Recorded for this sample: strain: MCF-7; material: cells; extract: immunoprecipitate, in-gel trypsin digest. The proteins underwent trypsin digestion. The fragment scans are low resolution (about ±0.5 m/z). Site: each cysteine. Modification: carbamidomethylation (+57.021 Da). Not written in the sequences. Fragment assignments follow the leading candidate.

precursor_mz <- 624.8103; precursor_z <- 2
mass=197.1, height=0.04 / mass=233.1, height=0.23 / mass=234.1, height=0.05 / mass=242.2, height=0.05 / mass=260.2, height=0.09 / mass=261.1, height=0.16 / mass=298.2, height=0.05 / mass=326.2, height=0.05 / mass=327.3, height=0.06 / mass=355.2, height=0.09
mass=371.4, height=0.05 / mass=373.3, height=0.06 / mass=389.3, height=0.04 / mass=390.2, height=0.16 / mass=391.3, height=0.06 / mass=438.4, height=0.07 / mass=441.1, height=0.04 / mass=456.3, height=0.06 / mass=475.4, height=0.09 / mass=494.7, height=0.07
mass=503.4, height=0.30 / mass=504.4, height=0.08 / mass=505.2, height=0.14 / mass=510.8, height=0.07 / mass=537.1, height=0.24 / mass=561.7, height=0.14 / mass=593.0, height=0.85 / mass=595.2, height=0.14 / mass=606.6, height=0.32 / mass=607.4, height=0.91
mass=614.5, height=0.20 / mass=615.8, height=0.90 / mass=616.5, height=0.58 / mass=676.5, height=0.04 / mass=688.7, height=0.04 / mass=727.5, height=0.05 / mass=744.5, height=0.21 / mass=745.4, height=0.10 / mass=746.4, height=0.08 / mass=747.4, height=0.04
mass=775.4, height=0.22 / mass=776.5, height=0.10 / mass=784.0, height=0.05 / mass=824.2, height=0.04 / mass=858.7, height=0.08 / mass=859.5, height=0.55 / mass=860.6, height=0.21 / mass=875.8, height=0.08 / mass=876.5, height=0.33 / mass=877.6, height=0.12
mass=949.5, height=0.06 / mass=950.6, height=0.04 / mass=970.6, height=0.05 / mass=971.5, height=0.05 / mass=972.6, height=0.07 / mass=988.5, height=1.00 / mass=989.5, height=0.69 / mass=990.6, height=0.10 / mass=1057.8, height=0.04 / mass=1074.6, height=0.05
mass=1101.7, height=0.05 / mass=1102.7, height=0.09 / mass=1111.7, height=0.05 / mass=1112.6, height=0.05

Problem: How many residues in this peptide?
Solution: A total of 10 residues.

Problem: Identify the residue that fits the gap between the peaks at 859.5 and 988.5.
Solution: Gap: 129.0 | Match: glutamate (E) | Residue mass: 129.0

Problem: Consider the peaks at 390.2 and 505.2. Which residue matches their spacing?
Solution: The separation is 115.0, consistent with aspartate (D) at residue mass 115.0.

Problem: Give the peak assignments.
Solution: y2 +LK at 260.2, y3 +E at 389.3, y4 +N at 503.4, y6 +LQ at 744.5, y7 +D at 859.5, y8 +E at 988.5, y9 +I at 1101.7, b2 +M(ox)I at 261.1, b3 +E at 390.2, b4 +D at 505.2, b6 +LQ at 746.4, b9 +NEL at 1102.7, y2-H2O at 242.2, y3-H2O at 371.4, y5-NH3 at 614.5, y6-NH3 at 727.5, y8-H2O at 970.6, b8-NH3 at 972.6, a2 at 233.1, a9 at 1074.6, p-H2O++ at 615.8, b3 M+1 at 391.3, y4 M+1 at 504.4, y6 M+1 at 745.4, b6 M+1 at 747.4, y7 M+1 at 860.6

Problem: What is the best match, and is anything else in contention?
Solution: M(ox)IEDLQNELK, 98%

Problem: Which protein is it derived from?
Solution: Structural maintenance of chromosomes protein 5 (SMC5, Q8IY18), residues 379 to 388.

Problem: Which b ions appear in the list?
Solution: b2, b3, b4, b6 and b9.